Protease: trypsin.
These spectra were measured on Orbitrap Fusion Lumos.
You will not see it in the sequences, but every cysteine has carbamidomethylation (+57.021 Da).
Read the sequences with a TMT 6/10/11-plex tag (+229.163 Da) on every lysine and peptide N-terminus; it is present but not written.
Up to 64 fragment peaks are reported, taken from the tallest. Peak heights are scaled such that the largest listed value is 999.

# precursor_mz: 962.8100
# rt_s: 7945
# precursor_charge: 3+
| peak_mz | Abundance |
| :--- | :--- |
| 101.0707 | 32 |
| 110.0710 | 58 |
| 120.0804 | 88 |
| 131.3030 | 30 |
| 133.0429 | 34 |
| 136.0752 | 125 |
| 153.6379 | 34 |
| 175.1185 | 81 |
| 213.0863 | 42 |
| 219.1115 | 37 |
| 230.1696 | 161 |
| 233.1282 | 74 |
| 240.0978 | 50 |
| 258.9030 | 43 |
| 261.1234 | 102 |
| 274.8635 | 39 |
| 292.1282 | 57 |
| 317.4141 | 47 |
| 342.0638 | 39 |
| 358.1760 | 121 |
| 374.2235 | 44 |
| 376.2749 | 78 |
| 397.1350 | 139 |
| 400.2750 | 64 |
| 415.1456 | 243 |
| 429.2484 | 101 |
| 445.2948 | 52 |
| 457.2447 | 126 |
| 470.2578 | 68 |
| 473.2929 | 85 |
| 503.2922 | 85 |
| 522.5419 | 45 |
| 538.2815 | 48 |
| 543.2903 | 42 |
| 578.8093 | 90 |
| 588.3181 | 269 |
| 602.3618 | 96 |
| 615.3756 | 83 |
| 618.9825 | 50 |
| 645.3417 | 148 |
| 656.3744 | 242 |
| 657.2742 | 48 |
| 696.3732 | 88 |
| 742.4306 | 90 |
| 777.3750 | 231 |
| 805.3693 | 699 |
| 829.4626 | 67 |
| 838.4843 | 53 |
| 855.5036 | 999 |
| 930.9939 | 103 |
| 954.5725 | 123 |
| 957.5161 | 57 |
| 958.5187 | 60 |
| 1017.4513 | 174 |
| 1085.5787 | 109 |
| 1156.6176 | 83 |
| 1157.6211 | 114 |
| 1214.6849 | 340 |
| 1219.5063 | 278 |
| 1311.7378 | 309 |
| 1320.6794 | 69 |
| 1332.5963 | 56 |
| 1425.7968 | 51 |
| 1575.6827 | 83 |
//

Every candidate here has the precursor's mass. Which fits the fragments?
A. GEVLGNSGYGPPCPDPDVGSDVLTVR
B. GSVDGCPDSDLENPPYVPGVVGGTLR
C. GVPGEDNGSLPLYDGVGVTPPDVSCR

Best fit: B

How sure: 0.99
Marked peaks:
immonium C(cam) 133.0429
immonium Y 136.0752
y1 175.1185
int. PD 213.0863
tag ion 230.1696
int. PY-CO 233.1282
int. PY 261.1234
int. PPY 358.1760
b2 374.2235
int. PDSD 415.1456
y4-NH3 429.2484
a3 445.2948
int. PPYV 457.2447
b3 473.2929
y5 503.2922
b4 588.3181
y6 602.3618
b5 645.3417
y13 2+ 656.3744
int. PDSDLE 657.2742
a6 777.3750
b6 805.3693
y9-NH3 838.4843
y9 855.5036
y10 954.5725
b8 1017.4513
y12 1214.6849
b10 1219.5063
y13 1311.7378
b11 1332.5963
y14 1425.7968
b13 1575.6827